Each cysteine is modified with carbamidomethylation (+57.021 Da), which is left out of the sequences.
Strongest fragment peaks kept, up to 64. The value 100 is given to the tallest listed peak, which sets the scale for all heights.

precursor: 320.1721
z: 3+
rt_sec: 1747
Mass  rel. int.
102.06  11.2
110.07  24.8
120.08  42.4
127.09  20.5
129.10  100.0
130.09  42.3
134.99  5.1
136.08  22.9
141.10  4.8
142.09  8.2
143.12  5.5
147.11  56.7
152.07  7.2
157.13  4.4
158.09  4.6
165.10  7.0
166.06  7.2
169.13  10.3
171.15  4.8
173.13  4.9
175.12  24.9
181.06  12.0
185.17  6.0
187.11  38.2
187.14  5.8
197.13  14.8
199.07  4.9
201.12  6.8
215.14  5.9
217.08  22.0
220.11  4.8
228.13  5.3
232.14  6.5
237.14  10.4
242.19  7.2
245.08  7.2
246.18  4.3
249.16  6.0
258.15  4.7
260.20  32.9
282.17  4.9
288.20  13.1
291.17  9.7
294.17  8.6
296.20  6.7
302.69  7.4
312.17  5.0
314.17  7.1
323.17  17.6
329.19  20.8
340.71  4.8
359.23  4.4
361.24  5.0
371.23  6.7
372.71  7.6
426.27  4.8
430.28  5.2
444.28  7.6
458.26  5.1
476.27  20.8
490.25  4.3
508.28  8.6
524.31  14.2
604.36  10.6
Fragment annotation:
y1	147.11
y2	260.20
y4	508.28
y5^2+	323.17
y6^2+	372.71
b3	314.17
y1-18	129.10
y1-17	130.09
y2-18	242.19
y4-64	444.28
y5-64^2+	291.17
y6-64^2+	340.71
a2	187.11
H immonium	110.07
First choice: DVVHTM[Oxidation]LK 0.99
Mods: oxidation on M6 | Molecular formula: C41H71N11O13S | Theoretical neutral mass: 957.4954 Da | Precursor error: -0.9 ppm | Bond coverage: 5 of 7 | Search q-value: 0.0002 | From protein: CBS domain-containing protein (D9Q98_010188, A0A9D4YWD0) | Location: 196-203 | Organism: Chlorella vulgaris | Observed mass: 957.494 Da

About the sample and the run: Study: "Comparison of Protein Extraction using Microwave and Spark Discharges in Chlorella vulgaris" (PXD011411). The sample was obtained from Chlorella vulgaris. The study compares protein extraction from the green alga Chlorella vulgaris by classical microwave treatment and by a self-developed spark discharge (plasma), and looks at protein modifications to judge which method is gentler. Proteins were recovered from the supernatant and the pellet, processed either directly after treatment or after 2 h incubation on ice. Sample conditions: material: whole cells; treatment: spark discharge; extract: pellet; time: directly processed. Digested with trypsin. Data were collected with HCD fragmentation on Q Exactive.